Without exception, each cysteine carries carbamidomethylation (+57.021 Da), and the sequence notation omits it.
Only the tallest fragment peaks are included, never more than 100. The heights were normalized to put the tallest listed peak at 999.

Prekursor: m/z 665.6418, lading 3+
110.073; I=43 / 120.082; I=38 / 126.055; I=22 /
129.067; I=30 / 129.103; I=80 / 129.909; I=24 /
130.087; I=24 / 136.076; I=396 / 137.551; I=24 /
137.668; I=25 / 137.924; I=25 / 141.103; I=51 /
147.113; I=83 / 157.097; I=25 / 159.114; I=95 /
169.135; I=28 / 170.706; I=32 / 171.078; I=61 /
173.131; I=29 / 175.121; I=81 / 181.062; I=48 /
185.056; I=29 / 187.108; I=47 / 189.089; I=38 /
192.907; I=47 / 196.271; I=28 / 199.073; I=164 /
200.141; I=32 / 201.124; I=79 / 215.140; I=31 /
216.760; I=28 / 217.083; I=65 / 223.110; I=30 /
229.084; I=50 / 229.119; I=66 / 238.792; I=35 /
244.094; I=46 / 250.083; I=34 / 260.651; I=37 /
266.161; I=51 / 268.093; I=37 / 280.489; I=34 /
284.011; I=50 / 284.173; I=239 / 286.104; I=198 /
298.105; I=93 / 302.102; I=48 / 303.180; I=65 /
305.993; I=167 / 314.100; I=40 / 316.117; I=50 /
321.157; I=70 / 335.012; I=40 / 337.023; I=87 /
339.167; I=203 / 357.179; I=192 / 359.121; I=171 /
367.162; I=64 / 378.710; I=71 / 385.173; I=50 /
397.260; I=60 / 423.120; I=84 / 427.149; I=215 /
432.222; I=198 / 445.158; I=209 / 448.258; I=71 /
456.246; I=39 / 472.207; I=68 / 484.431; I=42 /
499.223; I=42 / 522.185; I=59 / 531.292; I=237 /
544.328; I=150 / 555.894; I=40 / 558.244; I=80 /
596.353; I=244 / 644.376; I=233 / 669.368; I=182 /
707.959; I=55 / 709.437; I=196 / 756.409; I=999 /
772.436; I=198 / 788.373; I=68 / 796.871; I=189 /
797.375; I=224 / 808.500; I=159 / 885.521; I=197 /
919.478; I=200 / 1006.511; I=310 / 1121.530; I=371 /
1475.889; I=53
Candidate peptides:
#1 ESSVGGEDLDSYPDFLHK	secure
Elemental formula: C87H127N21O33; Calculated monoisotopic mass: 1993.8905 Da; Error: +6.5 ppm; Share of listed intensity explained: 45%; Bond coverage: 10 of 17; From protein: Zinc finger protein 644 (ZNF644, Q9H582); Residues: 818-835; Measured neutral mass: 1993.904 Da; Stretches of unproven order: E1-S2, S3-V4, G5-L9, P13-D14
Fragment assignments: 110.07 is Imm-H, 120.08 is Imm-F, 129.10 is y1-18, 130.09 is y1-17, 136.08 is Imm-Y, 147.11 is y1, 189.09 is a2, 199.07 is b2-18, 217.08 is b2, 244.09 is int(GGE), 266.16 is y2-18, 284.17 is y2, 286.10 is b3-18, 302.10 is int(GED), 359.12 is int(GGED), 378.71 is y6(2+), 385.17 is b4-18, 397.26 is y3, 499.22 is b6-18, 544.33 is y4, 756.41 is y6, 796.87 is y14(2+), 797.38 is y14(2+)+i, 919.48 is y7, 1006.51 is y8, 1121.53 is y9

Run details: Taxon: Homo sapiens. The protease used was trypsin. Dissociation method: HCD.